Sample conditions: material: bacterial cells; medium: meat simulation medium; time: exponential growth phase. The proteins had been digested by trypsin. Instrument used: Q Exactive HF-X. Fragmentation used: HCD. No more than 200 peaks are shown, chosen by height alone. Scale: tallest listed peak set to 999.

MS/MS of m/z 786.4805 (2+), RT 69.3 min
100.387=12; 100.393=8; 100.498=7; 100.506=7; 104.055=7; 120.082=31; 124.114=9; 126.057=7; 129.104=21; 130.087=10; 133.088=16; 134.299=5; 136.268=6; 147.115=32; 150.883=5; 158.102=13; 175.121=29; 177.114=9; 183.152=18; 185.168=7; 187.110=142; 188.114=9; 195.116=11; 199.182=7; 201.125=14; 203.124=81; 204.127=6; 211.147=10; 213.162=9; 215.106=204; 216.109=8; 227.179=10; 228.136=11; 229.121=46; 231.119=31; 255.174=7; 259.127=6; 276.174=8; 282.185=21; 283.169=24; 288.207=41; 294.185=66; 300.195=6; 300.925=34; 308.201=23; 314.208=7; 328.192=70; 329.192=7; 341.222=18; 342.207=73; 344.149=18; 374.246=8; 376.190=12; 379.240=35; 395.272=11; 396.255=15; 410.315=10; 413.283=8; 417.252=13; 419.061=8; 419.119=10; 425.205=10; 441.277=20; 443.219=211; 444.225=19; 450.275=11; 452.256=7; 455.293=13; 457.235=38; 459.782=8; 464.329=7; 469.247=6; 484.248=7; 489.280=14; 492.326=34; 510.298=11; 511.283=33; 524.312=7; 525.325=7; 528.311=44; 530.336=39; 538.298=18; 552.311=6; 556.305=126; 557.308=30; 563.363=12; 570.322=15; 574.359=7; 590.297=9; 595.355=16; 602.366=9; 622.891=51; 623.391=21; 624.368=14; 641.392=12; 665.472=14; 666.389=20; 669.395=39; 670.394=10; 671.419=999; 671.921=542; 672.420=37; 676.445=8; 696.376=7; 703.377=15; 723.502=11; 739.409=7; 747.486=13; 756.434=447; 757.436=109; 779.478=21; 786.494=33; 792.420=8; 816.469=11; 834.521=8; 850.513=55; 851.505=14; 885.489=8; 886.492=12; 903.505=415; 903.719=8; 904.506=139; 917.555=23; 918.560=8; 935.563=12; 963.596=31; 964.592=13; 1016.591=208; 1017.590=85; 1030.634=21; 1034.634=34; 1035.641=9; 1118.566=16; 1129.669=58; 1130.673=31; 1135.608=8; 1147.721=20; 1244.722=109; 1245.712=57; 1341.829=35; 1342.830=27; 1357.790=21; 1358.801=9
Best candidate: MVPPLAIALASTIFK
ID confidence: 0.99
Chemical formula: C75H126N16O18S; Calculated mass: 1570.9157 Da; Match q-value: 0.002; Neutral mass: 1570.946 Da; Peptide ends: one end was not made by the enzyme
Interpreted peaks:
| m/z | ion |
|---|---|
| 671.419 | y13++ |
| 671.921 | y13++ 13C |
| 203.124 | a2+ |
| 294.185 | y2+ |
| 850.513 | y8+ |
| 622.891 | y12++ |
| 672.420 | y13++ 13C2 |
| 379.240 | internal PPLA |
| 1341.829 | y13+ |
| 1034.634 | y10+ |
| 492.326 | internal PPLAI |
| 147.115 | y1+ |
| 120.082 | Imm-F |
| 963.596 | y9+ |
| 231.119 | b2+ |
| 1342.830 | y13+ 13C |
| 308.201 | internal PPL |
| 129.104 | y1-H2O+ |
| 779.478 | y7+ |
| 282.185 | internal PLA |
| 623.391 | y12++ 13C |
| 1147.721 | y11+ |
| 666.389 | y6+ |
| 595.355 | y5+ |
| 964.592 | y9+ 13C |
| 417.252 | y8-NH3++ |
| 563.363 | internal PPLAIA |
| 395.272 | internal PLAI |
| 130.087 | y1-NH3+ |
| 1035.641 | y10+ 13C |
| 276.174 | y2-H2O+ |
| 574.359 | y11++ |
| 104.055 | Imm-M |
| 204.127 | a2+ 13C |